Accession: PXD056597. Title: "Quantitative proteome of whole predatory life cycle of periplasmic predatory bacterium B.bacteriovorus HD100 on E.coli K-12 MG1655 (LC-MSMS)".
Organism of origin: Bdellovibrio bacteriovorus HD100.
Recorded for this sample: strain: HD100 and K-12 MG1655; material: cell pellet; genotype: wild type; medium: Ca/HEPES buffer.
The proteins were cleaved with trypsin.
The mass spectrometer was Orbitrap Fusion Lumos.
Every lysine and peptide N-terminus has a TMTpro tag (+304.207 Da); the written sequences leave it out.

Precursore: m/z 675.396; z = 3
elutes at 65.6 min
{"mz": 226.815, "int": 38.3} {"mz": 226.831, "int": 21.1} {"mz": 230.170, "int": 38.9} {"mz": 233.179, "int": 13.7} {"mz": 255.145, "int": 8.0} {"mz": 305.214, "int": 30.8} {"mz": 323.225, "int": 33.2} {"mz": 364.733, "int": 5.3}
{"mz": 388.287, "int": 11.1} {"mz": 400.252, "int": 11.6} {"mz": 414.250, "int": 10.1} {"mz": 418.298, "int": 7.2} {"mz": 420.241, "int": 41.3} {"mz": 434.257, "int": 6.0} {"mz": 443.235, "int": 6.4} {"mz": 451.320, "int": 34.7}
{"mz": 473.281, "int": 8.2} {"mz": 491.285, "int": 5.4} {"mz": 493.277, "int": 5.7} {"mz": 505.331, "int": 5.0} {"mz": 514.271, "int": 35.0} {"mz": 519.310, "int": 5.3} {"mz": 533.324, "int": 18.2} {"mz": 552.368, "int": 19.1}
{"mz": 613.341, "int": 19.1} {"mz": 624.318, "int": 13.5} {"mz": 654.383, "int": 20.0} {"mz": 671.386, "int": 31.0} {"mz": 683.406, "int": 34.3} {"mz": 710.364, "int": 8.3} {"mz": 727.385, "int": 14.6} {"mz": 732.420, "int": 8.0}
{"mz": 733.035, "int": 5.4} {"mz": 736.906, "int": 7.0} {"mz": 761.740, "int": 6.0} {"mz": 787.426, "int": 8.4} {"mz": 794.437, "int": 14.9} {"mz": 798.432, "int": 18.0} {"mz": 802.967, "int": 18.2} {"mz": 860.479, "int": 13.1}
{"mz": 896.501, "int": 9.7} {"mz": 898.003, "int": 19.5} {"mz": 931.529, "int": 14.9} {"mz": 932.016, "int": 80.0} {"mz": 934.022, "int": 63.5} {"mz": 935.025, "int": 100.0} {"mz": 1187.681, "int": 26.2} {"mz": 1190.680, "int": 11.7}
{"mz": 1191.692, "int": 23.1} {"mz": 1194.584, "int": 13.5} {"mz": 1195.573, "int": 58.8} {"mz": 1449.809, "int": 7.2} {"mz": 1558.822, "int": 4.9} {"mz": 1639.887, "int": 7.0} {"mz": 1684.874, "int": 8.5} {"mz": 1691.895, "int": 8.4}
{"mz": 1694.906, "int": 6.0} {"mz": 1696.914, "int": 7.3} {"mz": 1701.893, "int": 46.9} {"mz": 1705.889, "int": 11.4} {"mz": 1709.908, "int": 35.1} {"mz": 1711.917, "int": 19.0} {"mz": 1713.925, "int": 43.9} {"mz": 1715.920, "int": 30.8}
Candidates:
1) DLFNKDMTK	0.99
Theoretical neutral mass: 2023.1594 Da
Share of listed intensity explained: 21%
Cleavages seen: 7 of 8
Source protein: Uncharacterized protein (Bd0641, Q6MQ44)
Residues: 278-286
Order taken from the database: F3-N4
Assigned peaks: 451.320 y1 | 552.368 y2 | 683.406 y3 | 798.432 y4 | 802.967 y8(2+) | 420.241 b1 | 533.324 b2 | 794.437 b4 | 671.386 b6(2+) | 736.906 b7(2+) | 787.426 b8(2+) | 505.331 a2 | 305.214 whole tag